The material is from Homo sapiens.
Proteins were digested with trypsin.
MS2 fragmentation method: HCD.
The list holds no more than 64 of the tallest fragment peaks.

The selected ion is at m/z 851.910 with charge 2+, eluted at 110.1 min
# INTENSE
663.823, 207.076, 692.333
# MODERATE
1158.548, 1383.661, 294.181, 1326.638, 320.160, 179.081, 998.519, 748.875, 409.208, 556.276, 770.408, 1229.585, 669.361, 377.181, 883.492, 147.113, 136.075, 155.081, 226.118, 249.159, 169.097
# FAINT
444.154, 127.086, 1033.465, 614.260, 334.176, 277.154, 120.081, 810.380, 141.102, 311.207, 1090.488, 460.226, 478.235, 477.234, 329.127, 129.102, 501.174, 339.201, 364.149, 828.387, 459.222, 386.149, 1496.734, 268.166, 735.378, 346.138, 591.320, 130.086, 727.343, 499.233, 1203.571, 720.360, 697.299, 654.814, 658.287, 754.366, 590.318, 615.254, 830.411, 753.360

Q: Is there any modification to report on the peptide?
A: Reportable modification: yes; carbamylation on the N-terminus and carbamidomethylation on C6.

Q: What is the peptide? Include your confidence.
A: (carb)-YLGPAC(cam)DLTLFDFK (very high, 99%)

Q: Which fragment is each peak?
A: 663.823 -> y11^2+ | 207.076 -> b1 | 692.333 -> y12^2+ | 1158.548 -> y9 | 1383.661 -> y12 | 294.181 -> y2 | 1326.638 -> y11 | 320.160 -> b2 | 179.081 -> a1 | 998.519 -> y8 | 748.875 -> y13^2+ | 409.208 -> y3 | 556.276 -> y4 | 770.408 -> y6 | 1229.585 -> y10 | 669.361 -> y5 | 377.181 -> b3 | 883.492 -> y7 | 147.113 -> y1 | 136.075 -> Imm-Y | 155.081 -> int(GP) | 226.118 -> int(GPA) | 169.097 -> int(PA) | 444.154 -> int(PAC(cam)D) | 127.086 -> int(GP-CO) | 277.154 -> y2-NH3 | 120.081 -> Imm-F | 141.102 -> int(PA-CO) | 477.234 -> int(TLFD) | 329.127 -> int(PAC(cam)) | 129.102 -> y1-H2O | 339.201 -> int(LGPA) | 386.149 -> int(GPAC(cam)) | 1496.734 -> y13 | 268.166 -> int(LGP) | 130.086 -> y1-NH3 | 654.814 -> y11-H2O^2+ | 658.287 -> int(PAC(cam)DLT)

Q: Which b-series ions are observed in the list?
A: b1, b2 and b3.